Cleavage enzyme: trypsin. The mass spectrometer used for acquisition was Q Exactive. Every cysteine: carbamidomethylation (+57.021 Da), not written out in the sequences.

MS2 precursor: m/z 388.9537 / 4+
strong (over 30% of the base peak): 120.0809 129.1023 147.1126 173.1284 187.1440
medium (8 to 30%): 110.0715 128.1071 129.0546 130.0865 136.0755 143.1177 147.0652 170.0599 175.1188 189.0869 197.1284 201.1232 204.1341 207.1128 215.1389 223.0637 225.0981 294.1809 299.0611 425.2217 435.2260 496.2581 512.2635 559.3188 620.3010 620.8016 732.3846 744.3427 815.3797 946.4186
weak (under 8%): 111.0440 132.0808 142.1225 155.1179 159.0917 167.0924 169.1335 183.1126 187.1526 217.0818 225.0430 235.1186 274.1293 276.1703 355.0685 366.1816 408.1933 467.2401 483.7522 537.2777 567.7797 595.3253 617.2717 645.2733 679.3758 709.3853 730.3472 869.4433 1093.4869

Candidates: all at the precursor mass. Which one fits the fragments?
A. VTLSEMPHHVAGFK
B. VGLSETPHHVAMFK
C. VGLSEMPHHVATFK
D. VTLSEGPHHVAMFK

D, i.e. VTLSEGPHHVAMFK. b and y ions matched: 5 for A, 9 for B, 2 for C and 12 for D.

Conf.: 0.99
Peak assignments:
y1+ +K	147.1126
y2+ +F	294.1809
y3+ +M	425.2217
y4+ +A	496.2581
y5+ +V	595.3253
y6+ +H	732.3846
y7+ +H	869.4433
y7++	435.2260
y8++ +P	483.7522
y9++ +G	512.2635
y11++ +SE	620.3010
b2+ +VT	201.1232
y1-H2O+	129.1023
y1-NH3+	130.0865
y2-H2O+	276.1703
y3-NH3+	408.1933
y10-H2O++	567.7797
b2-H2O+	183.1126
a2+	173.1284
internal TL-CO	187.1440
internal SE-CO	189.0869
internal TL-H2O	197.1284
internal TL	215.1389
internal SE	217.0818
internal PH	235.1186
imm H	110.0715
imm F	120.0809
y11++ iso1	620.8016